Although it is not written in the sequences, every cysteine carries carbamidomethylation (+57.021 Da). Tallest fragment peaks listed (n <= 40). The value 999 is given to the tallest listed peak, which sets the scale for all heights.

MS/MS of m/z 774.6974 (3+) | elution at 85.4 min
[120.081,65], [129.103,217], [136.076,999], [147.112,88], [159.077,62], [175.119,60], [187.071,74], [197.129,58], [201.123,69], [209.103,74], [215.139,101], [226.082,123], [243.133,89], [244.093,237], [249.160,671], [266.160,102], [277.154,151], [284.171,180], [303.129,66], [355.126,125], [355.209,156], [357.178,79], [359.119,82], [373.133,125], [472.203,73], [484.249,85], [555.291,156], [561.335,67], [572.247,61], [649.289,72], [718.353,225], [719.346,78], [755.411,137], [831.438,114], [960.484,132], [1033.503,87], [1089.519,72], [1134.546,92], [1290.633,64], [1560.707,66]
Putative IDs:
  YIENEIDAGDLEEIYAEAHK (prob. 99%)
Calculated monoisotopic mass: 2321.0699 Da | Mass error: +0.2 ppm | Explained intensity: 84% | Cleavages seen: 12 of 19 | Source protein: 60S ribosomal protein L5 (AfA5C11.06, Q8TFY0) | Protein positions: 229-248 | Neutral mass: 2321.070 Da | Order not fixed by the main ion series: Y1-I2, E3-E5, D7-L11
Marked peaks:
m/z 129.103: y1-H2O
m/z 136.076: Imm-Y
m/z 147.112: y1
m/z 159.077: internal DA-CO
m/z 187.071: internal DA
m/z 209.103: internal AH
m/z 215.139: internal IE-CO
m/z 226.082: internal EN-H2O
m/z 243.133: internal IE
m/z 244.093: internal EN
m/z 249.160: a2
m/z 266.160: y2-H2O
m/z 277.154: b2
m/z 284.171: y2
m/z 355.126: internal ENE-H2O
m/z 355.209: y3
m/z 357.178: internal IEN
m/z 359.119: internal DAGD
m/z 373.133: internal ENE
m/z 472.203: internal NEID
m/z 484.249: y4
m/z 555.291: y5
m/z 649.289: b5
m/z 718.353: y6
m/z 831.438: y7
m/z 960.484: y8
m/z 1089.519: y9
m/z 1560.707: y14
Further peaks fit a co-eluting peptide: KYSQGNVSAVGVTYDGHTALTR [z=3] - y1 175.119, y5 561.335, y7 755.411, y9 1033.503, y10 1134.546

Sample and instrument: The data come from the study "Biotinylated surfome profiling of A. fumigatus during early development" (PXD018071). Biological source: Aspergillus fumigatus CEA10. The sample: strain: CEA10; extract: SDS buffer extract. For digestion, trypsin was used. Tandem mass spectra were obtained on Q Exactive HF.